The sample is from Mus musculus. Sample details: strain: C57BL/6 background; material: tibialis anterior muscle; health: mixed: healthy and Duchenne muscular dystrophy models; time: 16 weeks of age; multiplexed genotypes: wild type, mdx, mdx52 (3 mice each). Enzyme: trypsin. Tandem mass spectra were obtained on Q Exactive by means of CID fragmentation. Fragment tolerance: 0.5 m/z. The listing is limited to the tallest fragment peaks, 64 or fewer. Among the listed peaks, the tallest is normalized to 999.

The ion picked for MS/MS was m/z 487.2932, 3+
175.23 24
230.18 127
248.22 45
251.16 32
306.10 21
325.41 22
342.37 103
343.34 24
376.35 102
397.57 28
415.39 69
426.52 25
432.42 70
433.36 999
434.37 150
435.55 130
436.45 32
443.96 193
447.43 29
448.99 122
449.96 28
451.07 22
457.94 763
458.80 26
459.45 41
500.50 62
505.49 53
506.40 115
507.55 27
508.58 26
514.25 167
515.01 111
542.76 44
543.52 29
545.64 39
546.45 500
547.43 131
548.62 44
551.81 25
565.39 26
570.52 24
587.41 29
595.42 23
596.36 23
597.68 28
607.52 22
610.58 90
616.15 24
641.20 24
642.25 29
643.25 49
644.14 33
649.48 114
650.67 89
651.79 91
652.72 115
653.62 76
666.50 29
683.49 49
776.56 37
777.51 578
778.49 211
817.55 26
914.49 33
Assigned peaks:
y_1	376.35
y_2	433.36
y_3	546.45
y_4	683.49
y_4 2+	342.37
b_2	506.40
b_3	649.48
b_4	777.51
b_5	914.49
b_5 2+	457.94
b_6 2+	514.25
y_2-H2O	415.39
b_5-H2O 2+	448.99
y_2 isotope	434.37
b_2 isotope	507.55
y_3 isotope	547.43
b_4 isotope	778.49
Peptide candidates:
  (+229.16)-LYE(+14.02)QHLGK(+229.16) (90%)
Precursor error: -1.6 ppm
Bond coverage: 6 of 7
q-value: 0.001
Observed mass: 1458.858 Da
Residues whose order the peaks leave open: L1-Y2